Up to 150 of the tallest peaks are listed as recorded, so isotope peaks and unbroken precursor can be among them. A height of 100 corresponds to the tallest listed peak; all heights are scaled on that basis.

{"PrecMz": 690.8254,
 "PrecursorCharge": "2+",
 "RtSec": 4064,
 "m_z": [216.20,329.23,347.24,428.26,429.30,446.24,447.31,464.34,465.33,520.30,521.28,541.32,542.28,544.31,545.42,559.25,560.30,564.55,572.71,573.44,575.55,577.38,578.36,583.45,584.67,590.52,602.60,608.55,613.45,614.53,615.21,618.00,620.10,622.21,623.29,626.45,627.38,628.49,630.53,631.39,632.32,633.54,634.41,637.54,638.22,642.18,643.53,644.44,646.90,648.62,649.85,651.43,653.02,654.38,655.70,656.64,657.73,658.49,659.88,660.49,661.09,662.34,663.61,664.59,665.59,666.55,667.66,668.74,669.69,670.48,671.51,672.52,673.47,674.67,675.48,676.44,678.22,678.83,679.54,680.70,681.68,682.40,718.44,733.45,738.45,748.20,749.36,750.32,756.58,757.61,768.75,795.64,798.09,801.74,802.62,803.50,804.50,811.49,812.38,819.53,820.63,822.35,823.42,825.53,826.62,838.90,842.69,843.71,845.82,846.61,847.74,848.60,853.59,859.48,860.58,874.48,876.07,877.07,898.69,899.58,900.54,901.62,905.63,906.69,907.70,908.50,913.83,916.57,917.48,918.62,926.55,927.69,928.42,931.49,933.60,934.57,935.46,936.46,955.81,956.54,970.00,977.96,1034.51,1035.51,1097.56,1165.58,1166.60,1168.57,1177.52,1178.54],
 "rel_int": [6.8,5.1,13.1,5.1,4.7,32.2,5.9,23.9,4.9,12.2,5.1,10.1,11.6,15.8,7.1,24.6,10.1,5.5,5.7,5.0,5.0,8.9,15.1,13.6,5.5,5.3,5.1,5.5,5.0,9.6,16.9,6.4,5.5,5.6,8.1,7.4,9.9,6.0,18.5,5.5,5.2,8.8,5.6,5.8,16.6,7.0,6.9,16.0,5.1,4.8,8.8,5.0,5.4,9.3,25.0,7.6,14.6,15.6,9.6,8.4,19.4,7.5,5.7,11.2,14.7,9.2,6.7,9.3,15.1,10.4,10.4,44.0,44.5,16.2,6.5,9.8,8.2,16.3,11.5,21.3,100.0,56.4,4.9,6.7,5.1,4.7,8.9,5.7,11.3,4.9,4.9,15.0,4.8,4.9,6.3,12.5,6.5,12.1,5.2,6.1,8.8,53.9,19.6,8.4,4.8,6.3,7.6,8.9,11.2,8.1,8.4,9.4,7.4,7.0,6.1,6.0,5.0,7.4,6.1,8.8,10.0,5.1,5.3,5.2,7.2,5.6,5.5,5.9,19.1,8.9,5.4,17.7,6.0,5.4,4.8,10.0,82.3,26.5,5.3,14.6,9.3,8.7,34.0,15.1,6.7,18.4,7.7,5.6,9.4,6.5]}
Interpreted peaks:
464.34: y4
578.36: y5
822.35: y7
935.46: y8
1034.51: y9
1165.58: y10
583.45: y10++
216.20: b2
446.24: b4
559.25: b5
803.50: b7
1177.52: b10
329.23: b3-H2O
428.26: b4-H2O
541.32: b5-H2O
542.28: b5-NH3
347.24: b3 or y6++
917.48: b8 or y8-H2O
681.68: prec-H2O++
465.33: y4 M+1
804.50: b7 M+1
823.42: y7 M+1
936.46: y8 M+1
1035.51: y9 M+1
1166.60: y10 M+1
1178.54: b10 M+1
Top candidate: NTMVLEDNPYGK
Estimated probability: 99%
Formula: C59H93N15O21S
Bond coverage: 7 of 11
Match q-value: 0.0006

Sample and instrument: The biological material was derived from Magallana gigas. Experimental condition: material: gill mitochondria; extract: phosphoprotein-enriched mitochondrial proteins. Digestion: trypsin. The peptide ions were fragmented by CID. Expect fragment mass errors of up to 0.5 m/z.